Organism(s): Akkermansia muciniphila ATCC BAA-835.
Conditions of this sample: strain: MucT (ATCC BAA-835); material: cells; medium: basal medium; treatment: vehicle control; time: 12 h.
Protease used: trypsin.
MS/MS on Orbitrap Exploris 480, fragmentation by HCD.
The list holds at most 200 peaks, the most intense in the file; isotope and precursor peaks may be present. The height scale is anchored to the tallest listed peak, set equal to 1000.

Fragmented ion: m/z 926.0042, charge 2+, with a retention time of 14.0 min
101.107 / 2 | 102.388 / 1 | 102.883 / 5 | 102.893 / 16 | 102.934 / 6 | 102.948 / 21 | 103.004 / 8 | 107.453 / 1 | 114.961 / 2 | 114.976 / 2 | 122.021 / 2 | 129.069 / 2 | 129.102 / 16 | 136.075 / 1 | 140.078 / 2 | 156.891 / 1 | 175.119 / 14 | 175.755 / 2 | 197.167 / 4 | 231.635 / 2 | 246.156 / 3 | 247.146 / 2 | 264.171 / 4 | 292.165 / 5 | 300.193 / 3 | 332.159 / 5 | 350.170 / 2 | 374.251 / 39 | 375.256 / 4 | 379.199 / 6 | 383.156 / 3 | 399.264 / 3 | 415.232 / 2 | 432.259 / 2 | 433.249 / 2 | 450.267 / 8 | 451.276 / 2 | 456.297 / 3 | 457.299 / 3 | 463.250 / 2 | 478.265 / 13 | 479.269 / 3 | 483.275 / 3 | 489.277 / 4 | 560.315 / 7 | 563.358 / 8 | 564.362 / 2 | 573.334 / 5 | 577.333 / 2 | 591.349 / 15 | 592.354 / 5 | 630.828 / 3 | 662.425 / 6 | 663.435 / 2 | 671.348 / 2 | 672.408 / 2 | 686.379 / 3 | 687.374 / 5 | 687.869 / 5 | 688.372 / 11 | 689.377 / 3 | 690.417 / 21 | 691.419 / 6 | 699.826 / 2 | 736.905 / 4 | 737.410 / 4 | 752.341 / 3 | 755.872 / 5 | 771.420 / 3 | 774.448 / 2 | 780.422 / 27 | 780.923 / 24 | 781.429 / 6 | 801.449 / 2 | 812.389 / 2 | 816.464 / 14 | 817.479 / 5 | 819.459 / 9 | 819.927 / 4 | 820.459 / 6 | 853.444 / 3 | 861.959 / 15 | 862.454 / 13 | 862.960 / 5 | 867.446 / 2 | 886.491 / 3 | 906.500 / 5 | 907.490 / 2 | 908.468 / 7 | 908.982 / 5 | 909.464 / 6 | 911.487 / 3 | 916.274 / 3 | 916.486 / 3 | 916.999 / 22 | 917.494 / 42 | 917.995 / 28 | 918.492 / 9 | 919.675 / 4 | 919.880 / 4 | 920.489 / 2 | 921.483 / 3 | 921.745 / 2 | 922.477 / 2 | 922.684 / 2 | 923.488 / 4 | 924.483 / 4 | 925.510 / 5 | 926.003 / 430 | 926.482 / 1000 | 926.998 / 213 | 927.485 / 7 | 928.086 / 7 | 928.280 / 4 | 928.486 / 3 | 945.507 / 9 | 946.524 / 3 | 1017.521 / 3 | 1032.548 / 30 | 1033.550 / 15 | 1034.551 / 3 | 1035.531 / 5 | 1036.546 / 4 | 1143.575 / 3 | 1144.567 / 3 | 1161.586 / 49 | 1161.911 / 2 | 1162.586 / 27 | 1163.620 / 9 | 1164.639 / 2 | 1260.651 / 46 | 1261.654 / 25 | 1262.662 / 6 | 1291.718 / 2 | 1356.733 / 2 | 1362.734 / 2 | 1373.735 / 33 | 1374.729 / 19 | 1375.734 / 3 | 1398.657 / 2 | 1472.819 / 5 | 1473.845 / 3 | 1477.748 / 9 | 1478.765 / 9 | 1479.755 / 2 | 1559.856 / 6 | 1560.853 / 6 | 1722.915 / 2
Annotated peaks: {"101.107": "a(1)", "136.075": "imm. Y", "175.119": "y(1)", "246.156": "y(2)", "264.171": "a(2)", "292.165": "b(2)", "300.193": "int(SVL)", "332.159": "int(YSV-H2O)", "350.170": "int(YSV)", "374.251": "y(3)", "375.256": "y(3) isotope", "379.199": "b(3)", "450.267": "a(4)", "478.265": "b(4)", "479.269": "b(4) isotope", "489.277": "y(4)", "560.315": "y(5)", "563.358": "a(5)", "564.362": "a(5) isotope", "573.334": "b(5)-H2O", "591.349": "b(5)", "592.354": "b(5) isotope", "630.828": "y(11)^2", "662.425": "a(6)", "671.348": "y(6)-NH3", "672.408": "b(6)-H2O", "687.374": "y(12)^2", "688.372": "y(6)", "689.377": "y(6) isotope", "690.417": "b(6)", "691.419": "b(6) isotope", "736.905": "y(13)^2", "737.410": "y(13)^2 isotope", "771.420": "y(14)-H2O^2", "780.422": "y(14)^2", "780.923": "y(14)^2 isotope", "781.429": "y(14)^2 2nd isotope", "801.449": "b(7)-H2O", "816.464": "y(7)", "819.459": "b(7)", "820.459": "b(7) isotope", "853.444": "y(15)-NH3^2", "861.959": "y(15)^2", "862.454": "y(15)^2 isotope", "862.960": "y(15)^2 2nd isotope", "906.500": "b(8)", "916.999": "prec-H2O^2", "917.494": "prec-NH3^2", "917.995": "prec-NH3^2 isotope", "918.492": "prec-NH3^2 2nd isotope", "926.003": "prec^2", "945.507": "y(8)", "1017.521": "b(9)-H2O", "1032.548": "y(9)", "1033.550": "y(9) isotope", "1034.551": "y(9) 2nd isotope", "1035.531": "b(9)", "1143.575": "y(10)-H2O", "1161.586": "y(10)", "1162.586": "y(10) isotope", "1163.620": "b(10)", "1260.651": "y(11)", "1261.654": "y(11) isotope", "1262.662": "y(11) 2nd isotope", "1362.734": "b(12)", "1373.735": "y(12)", "1374.729": "y(12) isotope", "1375.734": "y(12) 2nd isotope", "1472.819": "y(13)", "1477.748": "b(13)", "1722.915": "y(15)"}
Call: KYSVLVESEKQADKAR
Confidence in the match: 99%
Other contenders: none close
Mods: none; Calculated mass: 1849.9898 Da; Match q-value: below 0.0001; Order taken from the database: none